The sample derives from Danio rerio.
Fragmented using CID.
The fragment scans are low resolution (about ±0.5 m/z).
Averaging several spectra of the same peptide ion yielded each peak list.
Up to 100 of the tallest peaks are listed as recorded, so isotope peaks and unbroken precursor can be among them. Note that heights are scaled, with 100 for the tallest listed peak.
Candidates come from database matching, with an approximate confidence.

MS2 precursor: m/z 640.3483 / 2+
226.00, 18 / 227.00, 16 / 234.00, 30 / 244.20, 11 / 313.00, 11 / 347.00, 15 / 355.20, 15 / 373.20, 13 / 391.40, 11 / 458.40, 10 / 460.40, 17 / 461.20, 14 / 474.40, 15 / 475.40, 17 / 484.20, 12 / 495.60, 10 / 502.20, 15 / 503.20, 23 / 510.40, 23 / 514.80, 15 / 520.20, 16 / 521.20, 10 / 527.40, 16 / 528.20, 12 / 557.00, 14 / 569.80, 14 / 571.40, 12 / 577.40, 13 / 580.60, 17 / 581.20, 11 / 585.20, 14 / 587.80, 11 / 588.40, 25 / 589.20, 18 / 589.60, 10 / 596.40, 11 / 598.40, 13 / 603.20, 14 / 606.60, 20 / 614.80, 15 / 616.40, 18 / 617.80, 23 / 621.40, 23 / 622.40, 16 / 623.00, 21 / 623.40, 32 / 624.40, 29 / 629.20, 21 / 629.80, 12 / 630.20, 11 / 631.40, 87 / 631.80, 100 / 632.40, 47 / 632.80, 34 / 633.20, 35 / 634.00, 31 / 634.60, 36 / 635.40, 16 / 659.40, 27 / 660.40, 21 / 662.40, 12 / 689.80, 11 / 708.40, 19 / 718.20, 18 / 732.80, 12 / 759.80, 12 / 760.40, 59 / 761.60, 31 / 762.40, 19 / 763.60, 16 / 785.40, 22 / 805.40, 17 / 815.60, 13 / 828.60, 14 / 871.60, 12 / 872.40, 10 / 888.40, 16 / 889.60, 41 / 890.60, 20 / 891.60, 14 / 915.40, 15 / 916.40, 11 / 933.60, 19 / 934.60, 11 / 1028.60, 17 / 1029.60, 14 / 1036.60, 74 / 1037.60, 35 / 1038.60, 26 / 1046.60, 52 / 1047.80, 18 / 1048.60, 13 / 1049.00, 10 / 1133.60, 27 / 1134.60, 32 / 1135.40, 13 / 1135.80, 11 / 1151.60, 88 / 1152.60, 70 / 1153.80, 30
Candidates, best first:
1. KDFETAQLLSK | 99%
Molecular formula: C57H94N14O19; Monoisotopic mass: 1278.6820 Da; Explained intensity: 37%; Order taken from the database: none
Annotated peaks: 1151.60: y10, 631.40: precursor-H2O++, 1036.60: y9, 1152.60: y10 isotope, 760.40: y7, 1046.60: b9, 889.60: y8, 1037.60: y9 isotope, 761.60: y7 isotope, 234.00: y2, 1133.60: b10, 659.40: y6, 588.40: y5, 621.40: b5, 503.20: b4-NH3, 890.60: y8 isotope, 1028.60: b9-H2O, 460.40: y4, 520.20: b4, 502.20: b4-H2O, 1029.60: b9-H2O isotope, 373.20: b3-H2O, 571.40: y5-NH3, 244.20: b2